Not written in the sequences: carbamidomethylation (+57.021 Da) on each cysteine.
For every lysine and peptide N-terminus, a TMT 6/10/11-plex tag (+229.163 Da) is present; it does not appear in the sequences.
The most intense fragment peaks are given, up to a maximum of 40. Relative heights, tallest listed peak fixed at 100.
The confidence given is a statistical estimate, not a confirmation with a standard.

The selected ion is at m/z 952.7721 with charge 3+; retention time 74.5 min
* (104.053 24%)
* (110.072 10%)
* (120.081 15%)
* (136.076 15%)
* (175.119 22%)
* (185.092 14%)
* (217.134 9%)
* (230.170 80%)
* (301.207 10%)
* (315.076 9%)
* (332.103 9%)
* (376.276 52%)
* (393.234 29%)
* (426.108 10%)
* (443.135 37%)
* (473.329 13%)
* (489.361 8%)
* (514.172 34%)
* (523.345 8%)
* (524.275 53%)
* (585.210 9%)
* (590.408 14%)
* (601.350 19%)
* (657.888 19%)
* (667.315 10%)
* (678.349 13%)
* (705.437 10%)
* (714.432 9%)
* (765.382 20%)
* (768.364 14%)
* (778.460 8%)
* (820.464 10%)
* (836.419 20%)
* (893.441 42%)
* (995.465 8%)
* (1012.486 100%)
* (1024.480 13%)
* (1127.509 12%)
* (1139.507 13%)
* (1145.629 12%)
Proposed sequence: YMPGSAGMDTTMTGVDPFTGNSAYR
Estimated probability: 0.99
Modified residues: only the fixed ones; Matched intensity: 60%; Backbone bonds with an ion: 13 of 24; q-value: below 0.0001; From protein: Phospholipase A-2-activating protein (Plaa, P27612); Taxon: Mus musculus; Observed mass: 2855.294 Da; Order taken from the database: P3-G4, T10-V15, P17-F18, G20-Y24
What each peak is: 104.053 (M immonium), 120.081 (F immonium), 136.076 (Y immonium), 175.119 (y1), 230.170 (intact tag), 393.234 (b1), 524.275 (b2), 667.315 (y6), 678.349 (b4), 765.382 (b5), 768.364 (y7), 836.419 (b6), 893.441 (b7), 995.465 (y9-NH3), 1012.486 (y9), 1024.480 (b8), 1127.509 (y10), 1139.507 (b9)

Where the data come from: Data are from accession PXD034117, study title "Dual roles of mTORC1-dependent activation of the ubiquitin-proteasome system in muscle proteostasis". Sample organism: Mus musculus. Conditions of this sample: material: skeletal muscle. Proteins were subjected to digestion with trypsin. The measurements were made on Q Exactive HF.